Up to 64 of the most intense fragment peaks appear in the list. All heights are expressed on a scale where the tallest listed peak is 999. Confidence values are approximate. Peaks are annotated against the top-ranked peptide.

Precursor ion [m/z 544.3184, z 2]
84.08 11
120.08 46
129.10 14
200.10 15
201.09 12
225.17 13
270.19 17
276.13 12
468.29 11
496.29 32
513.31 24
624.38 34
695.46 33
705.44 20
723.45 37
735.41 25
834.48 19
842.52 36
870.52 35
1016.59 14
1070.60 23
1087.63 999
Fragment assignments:
imm. K-NH3	84.08
imm. F	120.08
y2-H2O+	200.10
y2-NH3+	201.09
b2+	270.19
a4+	468.29
b4+	496.29
b5+	624.38
a6+	695.46
b6-H2O+	705.44
b6+	723.45
a7+	842.52
b7+	870.52
precursor+	1087.63
Ranked matches: {"RIPEKVFQA": "high, 99%"}
Modifications: none
Calculated monoisotopic mass: 1086.6186 Da
Mass error: +3.4 ppm
Bonds covered: 5 of 8
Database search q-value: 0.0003
Taxon: Homo sapiens

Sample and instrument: The biological material was derived from Homo sapiens. The peptides were measured without protease digestion. Data acquired on Orbitrap Fusion.